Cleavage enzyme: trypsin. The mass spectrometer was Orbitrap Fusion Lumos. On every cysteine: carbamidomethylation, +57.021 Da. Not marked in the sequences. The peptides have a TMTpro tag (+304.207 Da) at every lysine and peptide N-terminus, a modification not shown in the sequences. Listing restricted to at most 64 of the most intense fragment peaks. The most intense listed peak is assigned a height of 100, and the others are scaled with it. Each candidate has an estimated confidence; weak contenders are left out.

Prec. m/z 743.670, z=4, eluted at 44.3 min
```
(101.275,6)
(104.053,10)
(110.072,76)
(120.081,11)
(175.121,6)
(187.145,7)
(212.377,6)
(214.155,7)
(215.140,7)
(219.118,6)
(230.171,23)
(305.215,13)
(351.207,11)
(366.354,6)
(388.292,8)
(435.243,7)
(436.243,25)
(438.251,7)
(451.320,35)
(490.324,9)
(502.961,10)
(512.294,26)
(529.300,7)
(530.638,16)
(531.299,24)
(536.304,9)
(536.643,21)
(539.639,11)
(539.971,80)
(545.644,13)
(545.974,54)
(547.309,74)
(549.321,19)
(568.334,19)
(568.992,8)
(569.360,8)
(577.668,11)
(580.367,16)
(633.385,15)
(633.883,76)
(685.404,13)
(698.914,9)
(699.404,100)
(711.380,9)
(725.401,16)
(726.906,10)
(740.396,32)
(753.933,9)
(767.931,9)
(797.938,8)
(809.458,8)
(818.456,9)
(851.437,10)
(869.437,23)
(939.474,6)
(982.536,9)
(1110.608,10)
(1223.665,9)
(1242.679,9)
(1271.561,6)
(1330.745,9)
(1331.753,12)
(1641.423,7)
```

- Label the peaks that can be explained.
  451.320 → y1 +K
580.367 → y2 +E
740.396 → y3 +C
869.437 → y4 +E
1223.665 → y7 +LQL
490.324 → b3^2 +LKE
569.360 → b5^2 +AS
633.883 → b6^2 +E
699.404 → b7^2 +M
767.931 → b8^2 +H
512.294 → b8^3
818.456 → b9^2 +T
545.974 → b9^3
809.458 → b9-H2O^2
187.145 → internal-TL-CO
215.140 → internal-TL
104.053 → Imm-M
110.072 → Imm-H
305.215 → tag ion

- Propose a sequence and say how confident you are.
  LKEASEMHTLLQLECEK (0.99)

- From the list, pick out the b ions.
  b3, b5, b6, b7, b8 and b9.

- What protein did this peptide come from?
  Kinectin (Ktn1, Q61595), residues 1098 to 1114 (not unique: other genes encoding it, 1).